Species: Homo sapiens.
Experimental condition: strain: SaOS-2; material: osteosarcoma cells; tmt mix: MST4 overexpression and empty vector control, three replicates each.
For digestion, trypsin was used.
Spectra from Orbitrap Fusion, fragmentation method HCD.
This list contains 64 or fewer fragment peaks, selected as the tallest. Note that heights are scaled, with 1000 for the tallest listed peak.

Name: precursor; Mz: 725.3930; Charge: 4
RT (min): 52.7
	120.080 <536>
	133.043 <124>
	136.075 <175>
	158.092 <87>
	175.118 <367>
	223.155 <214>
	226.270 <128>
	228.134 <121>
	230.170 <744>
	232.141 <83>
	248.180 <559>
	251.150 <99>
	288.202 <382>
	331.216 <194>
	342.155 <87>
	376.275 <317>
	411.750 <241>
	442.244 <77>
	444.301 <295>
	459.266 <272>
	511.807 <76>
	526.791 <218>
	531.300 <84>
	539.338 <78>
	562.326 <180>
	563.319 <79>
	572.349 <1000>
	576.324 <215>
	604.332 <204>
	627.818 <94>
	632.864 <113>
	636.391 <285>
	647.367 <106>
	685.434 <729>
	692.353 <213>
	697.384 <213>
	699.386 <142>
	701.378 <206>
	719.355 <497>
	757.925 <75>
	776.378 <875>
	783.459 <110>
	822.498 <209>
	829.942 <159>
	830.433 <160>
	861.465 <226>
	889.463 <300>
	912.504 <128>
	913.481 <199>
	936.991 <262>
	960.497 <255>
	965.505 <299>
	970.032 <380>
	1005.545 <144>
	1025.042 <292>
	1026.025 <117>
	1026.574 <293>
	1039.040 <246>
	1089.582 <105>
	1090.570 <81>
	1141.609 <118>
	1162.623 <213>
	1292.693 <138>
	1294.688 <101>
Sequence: (tmt)-TIC(cam)N(deam)GIAPEK(tmt)DVDGFHIINIGR
Posterior probability: 0.99
Not ruled out: none close
Chemical formula: C122[13C]8H210N32[15N]2O38S; Calculated mass: 2897.5475 Da; Precursor error: -1.6 ppm; Explained intensity: 67%; Source protein: Bifunctional methylenetetrahydrofolate dehydrogenase/cyclohydrolase 2, mitochondrial (MTHFD2L, Q9H903); Residues: 157-178; Order taken from the database: P8-D11, N19-I20
Identified fragments:
	120.080 <536> "F immonium"
	133.043 <124> "C(cam) immonium"
	136.075 <175> "?"
	158.092 <87> "y1-NH3"
	175.118 <367> "y1"
	223.155 <214> "internal HI-CO"
	226.270 <128> "?"
	228.134 <121> "internal IN"
	230.170 <744> "cleaved tag"
	232.141 <83> "y2"
	248.180 <559> "?"
	251.150 <99> "internal HI"
	288.202 <382> "?"
	331.216 <194> "b1"
	342.155 <87> "internal GFH"
	376.275 <317> "?"
	411.750 <241> "y7²⁺"
	442.244 <77> "y4-NH3"
	444.301 <295> "b2"
	459.266 <272> "y4"
	511.807 <76> "?"
	526.791 <218> "?"
	531.300 <84> "?"
	539.338 <78> "?"
	562.326 <180> "?"
	563.319 <79> "?"
	572.349 <1000> "y5"
	576.324 <215> "?"
	604.332 <204> "b3"
	627.818 <94> "?"
	632.864 <113> "?"
	636.391 <285> "?"
	647.367 <106> "?"
	685.434 <729> "y6"
	692.353 <213> "?"
	697.384 <213> "?"
	699.386 <142> "internal PEK(tmt)D"
	701.378 <206> "?"
	719.355 <497> "b4"
	757.925 <75> "?"
	776.378 <875> "b5"
	783.459 <110> "?"
	822.498 <209> "y7"
	829.942 <159> "b11²⁺"
	830.433 <160> "?"
	861.465 <226> "a6"
	889.463 <300> "b6"
	912.504 <128> "y14-H2O²⁺"
	913.481 <199> "internal PEK(tmt)DVD"
	936.991 <262> "b13²⁺"
	960.497 <255> "b7"
	965.505 <299> "b14²⁺"
	970.032 <380> "y15²⁺"
	1005.545 <144> "y16²⁺"
	1025.042 <292> "?"
	1026.025 <117> "?"
	1026.574 <293> "y9"
	1039.040 <246> "b15²⁺"
	1089.582 <105> "?"
	1090.570 <81> "?"
	1141.609 <118> "y10"
	1162.623 <213> "?"
	1292.693 <138> "?"
	1294.688 <101> "?"